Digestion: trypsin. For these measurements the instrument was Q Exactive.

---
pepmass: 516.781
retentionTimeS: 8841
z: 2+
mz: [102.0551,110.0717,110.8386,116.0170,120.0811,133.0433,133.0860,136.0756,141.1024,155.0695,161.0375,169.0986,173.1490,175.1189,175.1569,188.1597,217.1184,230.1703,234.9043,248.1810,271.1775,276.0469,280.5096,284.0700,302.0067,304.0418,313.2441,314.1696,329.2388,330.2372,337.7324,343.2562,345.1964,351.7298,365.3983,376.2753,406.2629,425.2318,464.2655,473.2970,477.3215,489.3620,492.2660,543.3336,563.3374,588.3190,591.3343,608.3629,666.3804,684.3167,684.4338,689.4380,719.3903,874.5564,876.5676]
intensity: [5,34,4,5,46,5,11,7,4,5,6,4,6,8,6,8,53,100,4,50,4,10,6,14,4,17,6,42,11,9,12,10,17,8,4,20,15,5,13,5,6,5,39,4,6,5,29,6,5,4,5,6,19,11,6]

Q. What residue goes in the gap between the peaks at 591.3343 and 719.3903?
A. The gap equals 128.0560 and corresponds to glutamine (Q), which has a residue mass of 128.0586.

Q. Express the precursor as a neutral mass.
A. Neutral mass = 2 × (m/z − 1.00728) = 1031.547 Da.

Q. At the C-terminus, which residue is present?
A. T (threonine).

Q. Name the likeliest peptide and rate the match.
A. (tmt)-DFVQPPT - 90%

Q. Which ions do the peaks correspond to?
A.
- 230.17: whole tag
- 217.12: y2
- 120.08: immonium F
- 314.17: y3
- 492.27: b2
- 591.33: b3
- 719.39: b4
- 345.20: b1
- 464.27: a2
- 563.34: a3
- 102.06: y1-H2O

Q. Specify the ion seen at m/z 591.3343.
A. m/z 591.3343: b3, the first 3 residues (DFV), charge 1+.

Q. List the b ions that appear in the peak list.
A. b1, b2, b3 and b4.

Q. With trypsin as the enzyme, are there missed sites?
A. None were missed.

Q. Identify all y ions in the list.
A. y2 and y3.